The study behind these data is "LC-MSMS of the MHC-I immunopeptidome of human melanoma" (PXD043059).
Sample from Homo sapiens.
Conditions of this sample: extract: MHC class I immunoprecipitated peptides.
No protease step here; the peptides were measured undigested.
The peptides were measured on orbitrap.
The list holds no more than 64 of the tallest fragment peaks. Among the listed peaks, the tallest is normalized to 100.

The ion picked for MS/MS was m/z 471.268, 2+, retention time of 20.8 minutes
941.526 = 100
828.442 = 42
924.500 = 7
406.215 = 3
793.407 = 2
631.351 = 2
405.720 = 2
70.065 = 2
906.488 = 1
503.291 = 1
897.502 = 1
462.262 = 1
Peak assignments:
503.291: y5
631.351: y6 +Q
405.720: b8^2
793.407: b8-NH3
462.262: precursor-H2O^2
941.526: precursor
70.065: P immonium
Potential peptides:
#1 GPRQGGTRL - 90%
Chemical formula: C38H68N16O12; Explained intensity: 67%; Cleavages seen: 3 of 8; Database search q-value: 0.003; Precursor neutral mass: 940.521 Da; Residues whose order the peaks leave open: G1-R3, G5-R8